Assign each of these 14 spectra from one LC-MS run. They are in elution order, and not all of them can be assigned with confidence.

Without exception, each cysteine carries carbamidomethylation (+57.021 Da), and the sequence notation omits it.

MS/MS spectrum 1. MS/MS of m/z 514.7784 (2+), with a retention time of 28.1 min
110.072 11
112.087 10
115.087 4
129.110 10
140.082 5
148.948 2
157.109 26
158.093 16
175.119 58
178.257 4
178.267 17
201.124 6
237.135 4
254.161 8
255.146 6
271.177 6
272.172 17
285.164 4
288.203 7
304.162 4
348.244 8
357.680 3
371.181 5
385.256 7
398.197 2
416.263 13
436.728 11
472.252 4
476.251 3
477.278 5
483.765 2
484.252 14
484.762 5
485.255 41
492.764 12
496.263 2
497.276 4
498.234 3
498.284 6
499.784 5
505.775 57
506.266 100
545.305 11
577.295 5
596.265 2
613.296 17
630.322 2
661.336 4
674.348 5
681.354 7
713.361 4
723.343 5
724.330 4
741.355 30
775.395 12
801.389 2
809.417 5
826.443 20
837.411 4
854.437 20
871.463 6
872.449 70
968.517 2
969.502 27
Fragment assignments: {"175.119": "y1", "288.203": "y2", "416.263": "y3", "545.305": "y4", "674.348": "y5", "775.395": "y6", "872.449": "y7", "436.728": "y7 2+", "254.161": "b2", "484.252": "b4", "613.296": "b5", "741.355": "b6", "371.181": "b6 2+", "854.437": "b7", "157.109": "y1-H2O", "158.093": "y1-NH3", "271.177": "y2-NH3", "237.135": "b2-NH3", "596.265": "b5-NH3", "723.343": "b6-H2O", "724.330": "b6-NH3", "837.411": "b7-NH3", "713.361": "a6", "826.443": "a7", "505.775": "precursor-H2O 2+", "506.266": "precursor-NH3 2+", "112.087": "imm(R-NH3)"}
Plausible peptides: {"RPTEQ[Deamidated]QIR": "secure"}

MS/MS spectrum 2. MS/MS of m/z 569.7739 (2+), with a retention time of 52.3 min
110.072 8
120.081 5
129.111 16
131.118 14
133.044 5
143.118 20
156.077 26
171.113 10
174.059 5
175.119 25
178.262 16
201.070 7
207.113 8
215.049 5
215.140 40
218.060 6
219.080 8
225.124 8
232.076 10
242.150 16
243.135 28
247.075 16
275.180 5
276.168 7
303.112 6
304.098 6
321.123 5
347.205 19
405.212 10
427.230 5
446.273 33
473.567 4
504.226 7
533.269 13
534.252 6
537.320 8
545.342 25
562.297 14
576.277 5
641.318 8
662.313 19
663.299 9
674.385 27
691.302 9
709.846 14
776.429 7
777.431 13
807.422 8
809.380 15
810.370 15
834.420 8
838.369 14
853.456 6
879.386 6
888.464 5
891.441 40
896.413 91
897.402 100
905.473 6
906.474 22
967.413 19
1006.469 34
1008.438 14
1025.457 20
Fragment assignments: {"175.119": "y1", "405.212": "y3", "534.252": "y4", "663.299": "y5", "810.370": "y6", "897.402": "y7", "1025.457": "y8", "242.150": "b2", "879.386": "y7-H2O", "1008.438": "y8-NH3", "504.226": "y8-H2O 2+", "225.124": "b2-NH3", "120.081": "imm(F)"}
Plausible peptides: {"LQSFEQ[Deamidated]TER": "uncertain", "LQ[Deamidated]SFEQTER": "outside chance"}

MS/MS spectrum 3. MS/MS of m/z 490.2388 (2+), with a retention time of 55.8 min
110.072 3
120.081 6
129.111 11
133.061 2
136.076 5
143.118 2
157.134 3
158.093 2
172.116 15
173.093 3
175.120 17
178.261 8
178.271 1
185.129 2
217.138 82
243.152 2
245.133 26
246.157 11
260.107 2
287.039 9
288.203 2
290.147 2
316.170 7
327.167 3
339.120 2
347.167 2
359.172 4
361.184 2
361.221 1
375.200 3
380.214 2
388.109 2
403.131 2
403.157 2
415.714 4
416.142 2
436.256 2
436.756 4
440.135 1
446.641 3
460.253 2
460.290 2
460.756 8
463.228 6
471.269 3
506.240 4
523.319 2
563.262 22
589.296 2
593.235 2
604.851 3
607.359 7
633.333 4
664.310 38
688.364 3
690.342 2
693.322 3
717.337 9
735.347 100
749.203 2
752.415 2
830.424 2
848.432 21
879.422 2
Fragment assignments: {"175.120": "y1", "246.157": "y2", "375.200": "y3", "506.240": "y4", "563.262": "y5", "664.310": "y6", "735.347": "y7", "848.432": "y8", "245.133": "b2", "316.170": "b3", "158.093": "y1-NH3", "717.337": "y7-H2O", "359.172": "y7-H2O 2+", "830.424": "y8-H2O", "415.714": "y8-H2O 2+", "217.138": "a2", "157.134": "internal LA-CO", "173.093": "internal AT", "185.129": "internal LA"}
Plausible peptides: {"MLATGMEAR": "secure"}

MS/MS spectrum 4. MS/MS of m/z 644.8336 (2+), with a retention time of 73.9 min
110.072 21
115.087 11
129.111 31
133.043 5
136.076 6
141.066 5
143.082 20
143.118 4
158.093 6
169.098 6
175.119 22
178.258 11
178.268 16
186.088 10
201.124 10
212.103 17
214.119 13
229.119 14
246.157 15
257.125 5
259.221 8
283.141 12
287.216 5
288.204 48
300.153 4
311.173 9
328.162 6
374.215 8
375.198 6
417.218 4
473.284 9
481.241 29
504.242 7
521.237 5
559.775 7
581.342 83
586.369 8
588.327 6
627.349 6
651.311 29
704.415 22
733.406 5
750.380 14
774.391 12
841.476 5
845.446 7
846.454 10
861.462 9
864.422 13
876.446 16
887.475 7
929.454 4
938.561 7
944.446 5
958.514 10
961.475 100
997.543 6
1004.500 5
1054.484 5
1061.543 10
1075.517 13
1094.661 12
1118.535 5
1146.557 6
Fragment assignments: {"175.119": "y1", "288.204": "y2", "588.327": "y4", "774.391": "y6", "887.475": "y7", "958.514": "y8", "1118.535": "y9", "559.775": "y9 2+", "158.093": "y1-NH3", "143.118": "a2", "110.072": "imm(H)", "133.043": "imm(C(cam))", "136.076": "imm(Y)"}
Plausible peptides: {"VACAIADHYLR": "probable"}

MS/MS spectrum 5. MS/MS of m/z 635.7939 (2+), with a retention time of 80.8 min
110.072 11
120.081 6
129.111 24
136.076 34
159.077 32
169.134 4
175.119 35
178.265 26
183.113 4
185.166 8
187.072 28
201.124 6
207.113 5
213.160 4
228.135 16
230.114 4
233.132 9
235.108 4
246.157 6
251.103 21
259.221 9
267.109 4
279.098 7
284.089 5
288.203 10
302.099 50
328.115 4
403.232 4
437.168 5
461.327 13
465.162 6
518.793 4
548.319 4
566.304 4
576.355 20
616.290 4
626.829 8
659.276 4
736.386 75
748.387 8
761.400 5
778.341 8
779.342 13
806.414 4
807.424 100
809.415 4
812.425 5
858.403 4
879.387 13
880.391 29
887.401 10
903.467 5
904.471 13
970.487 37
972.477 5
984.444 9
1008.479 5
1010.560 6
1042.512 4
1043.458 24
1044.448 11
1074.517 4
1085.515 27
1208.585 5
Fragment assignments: {"175.119": "y1", "403.232": "y3", "778.341": "y6", "879.387": "y7", "228.135": "b3", "136.076": "imm(Y)", "779.342": "y6 M+1", "880.391": "y7 M+1"}
Plausible peptides: {"AGVYTMEDVER as its M+1 isotope": "favoured"}

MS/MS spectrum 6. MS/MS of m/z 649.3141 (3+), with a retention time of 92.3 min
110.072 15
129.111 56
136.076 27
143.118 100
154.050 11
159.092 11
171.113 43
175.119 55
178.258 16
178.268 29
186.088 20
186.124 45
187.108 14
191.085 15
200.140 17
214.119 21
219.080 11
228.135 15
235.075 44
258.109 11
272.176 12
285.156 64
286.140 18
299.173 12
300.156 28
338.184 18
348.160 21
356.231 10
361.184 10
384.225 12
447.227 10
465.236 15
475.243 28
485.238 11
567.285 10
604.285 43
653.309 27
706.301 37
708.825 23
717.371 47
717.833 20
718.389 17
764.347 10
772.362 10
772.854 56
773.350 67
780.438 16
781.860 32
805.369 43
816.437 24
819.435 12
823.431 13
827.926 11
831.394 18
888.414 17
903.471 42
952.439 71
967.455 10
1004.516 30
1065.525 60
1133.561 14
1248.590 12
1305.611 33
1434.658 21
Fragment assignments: {"175.119": "y1", "338.184": "y2", "475.243": "y3", "604.285": "y4", "717.371": "y5", "816.437": "y6", "903.471": "y7", "1004.516": "y8", "1133.561": "y9", "567.285": "y9 2+", "1248.590": "y10", "1305.611": "y11", "653.309": "y11 2+", "1434.658": "y12", "717.833": "y12 2+", "781.860": "y13 2+", "831.394": "y14 2+", "888.414": "y15 2+", "171.113": "b2", "285.156": "b3", "384.225": "b4", "708.825": "y12-H2O 2+", "772.854": "y13-H2O 2+", "773.350": "y13-NH3 2+", "143.118": "a2", "356.231": "a4", "186.124": "internal VN-CO", "187.108": "internal SV", "200.140": "internal VQ-CO", "214.119": "internal VN", "228.135": "internal VQ", "258.109": "internal QQ[Deamidated]", "110.072": "imm(H)", "136.076": "imm(Y)"}
Plausible peptides: {"AVNVQQ[Deamidated]GDETSVLEHYR": "secure"}

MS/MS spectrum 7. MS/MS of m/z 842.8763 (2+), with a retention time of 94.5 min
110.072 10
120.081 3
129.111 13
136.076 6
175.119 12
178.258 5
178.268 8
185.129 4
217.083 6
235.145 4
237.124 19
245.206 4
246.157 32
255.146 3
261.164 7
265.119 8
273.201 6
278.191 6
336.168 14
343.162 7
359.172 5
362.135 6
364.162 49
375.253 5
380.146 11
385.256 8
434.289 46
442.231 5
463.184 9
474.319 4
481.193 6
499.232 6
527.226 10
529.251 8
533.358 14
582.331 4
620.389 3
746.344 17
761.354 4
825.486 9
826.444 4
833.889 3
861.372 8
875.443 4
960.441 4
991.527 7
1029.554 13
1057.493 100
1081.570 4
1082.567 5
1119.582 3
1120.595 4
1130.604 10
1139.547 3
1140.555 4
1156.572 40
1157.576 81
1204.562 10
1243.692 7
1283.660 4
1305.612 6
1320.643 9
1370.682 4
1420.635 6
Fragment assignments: {"175.119": "y1", "246.157": "y2", "746.344": "y7", "861.372": "y8", "960.441": "y9", "1057.493": "y10", "529.251": "y10 2+", "1204.562": "y11", "1305.612": "y12", "1420.635": "y13", "265.119": "b2", "380.146": "b3", "481.193": "b4", "362.135": "b3-H2O", "463.184": "b4-H2O", "237.124": "a2", "120.081": "imm(F)", "136.076": "imm(Y)"}
Plausible peptides: {"TYDTFPVN[Deamidated]GNEAEAR": "secure"}

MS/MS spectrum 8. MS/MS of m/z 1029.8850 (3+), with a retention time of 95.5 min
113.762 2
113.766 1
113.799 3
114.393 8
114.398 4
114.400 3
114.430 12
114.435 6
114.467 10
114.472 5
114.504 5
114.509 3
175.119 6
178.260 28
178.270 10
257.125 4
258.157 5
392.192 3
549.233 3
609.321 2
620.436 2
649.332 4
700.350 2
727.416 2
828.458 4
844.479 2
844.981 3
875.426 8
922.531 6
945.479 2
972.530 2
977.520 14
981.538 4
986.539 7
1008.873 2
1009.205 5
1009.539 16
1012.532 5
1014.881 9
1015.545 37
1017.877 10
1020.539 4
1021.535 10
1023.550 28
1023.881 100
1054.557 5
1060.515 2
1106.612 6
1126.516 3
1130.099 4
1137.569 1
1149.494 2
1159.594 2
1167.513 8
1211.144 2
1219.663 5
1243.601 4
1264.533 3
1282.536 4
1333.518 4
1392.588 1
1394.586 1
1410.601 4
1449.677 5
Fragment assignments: {"175.119": "y1", "727.416": "y7", "828.458": "y8", "1054.557": "y10", "844.479": "y16 2+", "922.531": "y17 2+", "1106.612": "y21 2+", "1219.663": "y23 2+", "986.539": "y27 3+", "649.332": "b5", "875.426": "b7", "1243.601": "b11", "700.350": "b12 2+", "1130.099": "b20 2+", "1211.144": "y23-NH3 2+", "1023.550": "precursor-H2O 3+", "1023.881": "precursor-NH3 3+", "844.981": "y16 2+ M+1"}
Plausible peptides: {"ESLYRPEPAAERPIAVPRPETPPVSTAR as its M+1 isotope": "probable"}

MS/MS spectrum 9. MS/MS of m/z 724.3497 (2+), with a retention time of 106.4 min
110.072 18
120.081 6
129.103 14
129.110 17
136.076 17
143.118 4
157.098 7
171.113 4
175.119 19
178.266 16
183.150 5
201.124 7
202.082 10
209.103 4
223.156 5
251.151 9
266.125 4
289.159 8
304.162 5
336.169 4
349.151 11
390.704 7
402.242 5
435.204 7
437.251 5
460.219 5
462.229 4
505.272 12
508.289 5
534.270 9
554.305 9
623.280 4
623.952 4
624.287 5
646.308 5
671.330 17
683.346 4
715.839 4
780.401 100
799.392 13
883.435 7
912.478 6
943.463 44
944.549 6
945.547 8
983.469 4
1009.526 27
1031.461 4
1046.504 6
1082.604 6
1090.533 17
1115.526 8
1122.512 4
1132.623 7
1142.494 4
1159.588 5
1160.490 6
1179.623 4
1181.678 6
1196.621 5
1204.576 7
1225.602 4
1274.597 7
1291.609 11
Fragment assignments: {"175.119": "y1", "304.162": "y2", "554.305": "y4", "683.346": "y5", "780.401": "y6", "390.704": "y6 2+", "943.463": "y7", "1090.533": "y8", "1204.576": "y9", "1291.609": "y10", "646.308": "y10 2+", "157.098": "b2", "1031.461": "b9", "129.103": "a2", "715.839": "precursor-NH3 2+", "202.082": "internal SN", "223.156": "internal HL-CO", "251.151": "internal HL", "349.151": "internal SNF", "110.072": "imm(H)", "120.081": "imm(F)", "136.076": "imm(Y)"}
Plausible peptides: {"GVSNFYPEHLER": "secure"}

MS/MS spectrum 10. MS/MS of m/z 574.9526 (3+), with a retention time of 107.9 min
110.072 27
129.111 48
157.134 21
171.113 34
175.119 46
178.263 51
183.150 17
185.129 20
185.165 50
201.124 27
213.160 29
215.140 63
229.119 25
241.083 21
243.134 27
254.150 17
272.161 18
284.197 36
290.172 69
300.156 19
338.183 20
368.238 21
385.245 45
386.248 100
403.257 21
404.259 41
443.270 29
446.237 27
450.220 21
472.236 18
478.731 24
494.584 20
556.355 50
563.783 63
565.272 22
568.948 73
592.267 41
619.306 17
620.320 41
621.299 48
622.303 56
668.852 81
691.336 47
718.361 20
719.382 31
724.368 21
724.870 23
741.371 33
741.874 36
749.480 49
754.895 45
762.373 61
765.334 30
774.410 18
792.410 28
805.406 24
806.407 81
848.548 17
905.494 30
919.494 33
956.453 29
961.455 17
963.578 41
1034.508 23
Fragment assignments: {"175.119": "y1", "592.267": "y4", "691.336": "y5", "762.373": "y6", "450.220": "y7 2+", "956.453": "y8", "478.731": "y8 2+", "563.783": "y10 2+", "620.320": "y11 2+", "668.852": "y12 2+", "446.237": "y12 3+", "724.368": "y13-H2O 2+", "241.083": "b2-NH3", "806.407": "b8-H2O", "472.236": "b9-H2O 2+", "568.948": "precursor-H2O 3+", "284.197": "internal LGL", "110.072": "imm(H)", "724.870": "y13-H2O 2+ M+1"}
Plausible peptides: {"Q[Deamidated]QEPLGLGHAVWCAR": "uncertain", "QQ[Deamidated]EPLGLGHAVWCAR": "uncertain"}

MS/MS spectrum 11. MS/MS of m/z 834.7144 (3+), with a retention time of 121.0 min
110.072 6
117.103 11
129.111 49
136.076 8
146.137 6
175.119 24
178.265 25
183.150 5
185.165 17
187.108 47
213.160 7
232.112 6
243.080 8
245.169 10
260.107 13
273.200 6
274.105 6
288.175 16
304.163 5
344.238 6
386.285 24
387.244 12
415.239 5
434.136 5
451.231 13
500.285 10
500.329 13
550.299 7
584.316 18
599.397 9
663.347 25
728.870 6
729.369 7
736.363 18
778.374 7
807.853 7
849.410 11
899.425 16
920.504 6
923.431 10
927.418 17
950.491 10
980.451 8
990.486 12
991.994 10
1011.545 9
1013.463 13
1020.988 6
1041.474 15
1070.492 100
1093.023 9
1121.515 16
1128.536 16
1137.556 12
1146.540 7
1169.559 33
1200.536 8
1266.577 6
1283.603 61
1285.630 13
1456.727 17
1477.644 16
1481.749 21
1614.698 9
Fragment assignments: {"175.119": "y1", "304.163": "y2", "500.285": "y4", "663.347": "y5", "778.374": "y6", "849.410": "y7", "980.451": "y8", "1200.536": "y10", "1477.644": "y13", "1614.698": "y14", "807.853": "y14 2+", "1121.515": "y20 2+", "260.107": "b2", "232.112": "a2", "274.105": "internal SDA", "434.136": "internal CSDA", "110.072": "imm(H)", "136.076": "imm(Y)"}
Plausible peptides: {"VCSDAIQIHGGYGYMADYPVER as its M+1 isotope": "secure"}

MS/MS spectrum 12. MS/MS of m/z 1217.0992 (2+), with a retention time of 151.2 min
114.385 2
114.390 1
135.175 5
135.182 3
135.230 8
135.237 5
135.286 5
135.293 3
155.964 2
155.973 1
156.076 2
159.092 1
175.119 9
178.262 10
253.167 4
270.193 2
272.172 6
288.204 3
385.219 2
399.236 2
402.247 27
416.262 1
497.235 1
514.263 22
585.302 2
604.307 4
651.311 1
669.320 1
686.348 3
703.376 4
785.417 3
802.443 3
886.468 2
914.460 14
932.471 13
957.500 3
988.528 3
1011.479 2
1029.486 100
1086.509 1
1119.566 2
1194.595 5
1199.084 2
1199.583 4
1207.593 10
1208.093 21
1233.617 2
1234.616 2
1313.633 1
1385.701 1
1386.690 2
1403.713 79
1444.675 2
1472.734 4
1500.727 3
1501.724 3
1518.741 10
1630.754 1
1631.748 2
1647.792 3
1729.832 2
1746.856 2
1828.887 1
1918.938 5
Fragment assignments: {"175.119": "y1", "288.204": "y2", "402.247": "y3", "604.307": "y5", "703.376": "y6", "802.443": "y7", "988.528": "y8", "1119.566": "y9", "1233.617": "y10", "1403.713": "y12", "1518.741": "y13", "1647.792": "y14", "1746.856": "y15", "1918.938": "y17", "270.193": "b2", "399.236": "b3", "514.263": "b4", "585.302": "b5", "686.348": "b6", "785.417": "b7", "914.460": "b8", "1029.486": "b9", "1086.509": "b10", "1199.583": "b11", "1313.633": "b12", "1444.675": "b13", "1630.754": "b14", "1729.832": "b15", "1828.887": "b16", "385.219": "y3-NH3", "1385.701": "y12-H2O", "1386.690": "y12-NH3", "1500.727": "y13-H2O", "1501.724": "y13-NH3", "253.167": "b2-NH3", "497.235": "b4-NH3", "669.320": "b6-NH3", "1011.479": "b9-H2O", "886.468": "a8", "1207.593": "precursor-H2O 2+", "1208.093": "precursor-NH3 2+", "159.092": "imm(W)", "1234.616": "y10 M+1", "1631.748": "b14 M+1"}
Plausible peptides: {"IREDATVEN[Deamidated]GLNMWVVSDNLR as its M+1 isotope": "probable"}

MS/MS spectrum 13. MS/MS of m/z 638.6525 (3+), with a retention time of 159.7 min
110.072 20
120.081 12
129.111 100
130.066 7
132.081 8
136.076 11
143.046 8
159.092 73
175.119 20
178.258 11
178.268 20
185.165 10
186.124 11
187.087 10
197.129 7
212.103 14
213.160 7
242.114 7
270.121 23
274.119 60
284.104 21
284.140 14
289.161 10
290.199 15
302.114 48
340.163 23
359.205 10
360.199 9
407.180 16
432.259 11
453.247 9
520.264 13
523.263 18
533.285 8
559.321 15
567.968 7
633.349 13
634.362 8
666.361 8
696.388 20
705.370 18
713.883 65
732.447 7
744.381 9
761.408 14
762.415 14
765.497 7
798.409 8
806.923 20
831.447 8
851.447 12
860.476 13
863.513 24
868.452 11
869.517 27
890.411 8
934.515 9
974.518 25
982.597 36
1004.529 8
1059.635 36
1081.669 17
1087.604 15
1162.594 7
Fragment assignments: {"270.121": "y2", "407.180": "y3", "520.264": "y4", "633.349": "y5", "761.408": "y6", "860.476": "y7", "974.518": "y8", "1087.604": "y9", "713.883": "y12 2+", "806.923": "y13 2+", "302.114": "b2", "744.381": "y6-NH3", "705.370": "y12-NH3 2+", "798.409": "y13-NH3 2+", "284.104": "b2-H2O", "274.119": "a2", "212.103": "internal PN", "284.140": "internal WP", "340.163": "internal PNQ", "453.247": "internal PNQL", "666.361": "internal PNQLNV", "110.072": "imm(H)", "159.092": "imm(W)"}
Plausible peptides: {"DWWPNQLNVQILHHN": "secure"}

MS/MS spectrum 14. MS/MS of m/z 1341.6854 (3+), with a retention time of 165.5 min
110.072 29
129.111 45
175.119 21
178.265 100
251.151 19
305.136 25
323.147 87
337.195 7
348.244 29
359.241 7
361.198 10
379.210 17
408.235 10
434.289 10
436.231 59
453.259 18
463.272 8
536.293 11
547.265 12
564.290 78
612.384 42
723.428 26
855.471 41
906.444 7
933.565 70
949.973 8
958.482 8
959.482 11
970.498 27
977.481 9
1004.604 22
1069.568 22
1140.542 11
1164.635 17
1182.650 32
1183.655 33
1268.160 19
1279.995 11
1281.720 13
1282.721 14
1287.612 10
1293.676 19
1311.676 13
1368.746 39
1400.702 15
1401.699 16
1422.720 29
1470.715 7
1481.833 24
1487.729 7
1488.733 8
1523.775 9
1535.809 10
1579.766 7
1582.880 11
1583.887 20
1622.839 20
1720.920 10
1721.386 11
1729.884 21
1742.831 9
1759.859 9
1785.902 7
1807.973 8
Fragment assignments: {"175.119": "y1", "359.241": "y3", "612.384": "y6", "855.471": "y8", "970.498": "y9", "1069.568": "y10", "1182.650": "y11", "1281.720": "y12", "1368.746": "y13", "1481.833": "y14", "1582.880": "y15", "323.147": "b3", "436.231": "b4", "564.290": "b5", "906.444": "b9", "977.481": "b10", "1140.542": "b11", "1287.612": "b12", "1400.702": "b13", "1487.729": "b14", "1164.635": "y11-H2O", "305.136": "b3-H2O", "547.265": "b5-NH3", "1470.715": "b14-NH3", "408.235": "a4", "536.293": "a5", "251.151": "internal HL", "379.210": "internal HLQ", "110.072": "imm(H)", "1183.655": "y11 M+1", "1282.721": "y12 M+1", "1401.699": "b13 M+1", "1488.733": "b14 M+1", "1583.887": "y15 M+1"}
Plausible peptides: {"NAHLQPTGSAYFISPETTAVESHTLSVLVDNEPGVLAR as its M+2 isotope": "secure"}

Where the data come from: This one is from Rhizobium etli CFN 42. Sample details: strain: CFN42; material: free-living cells; setting: free-living culture; time: 6 h growth; medium: minimal medium with ammonium chloride and succinate. Digestion protease: trypsin. The peptide ions were fragmented by HCD; the mass spectrometer was LTQ.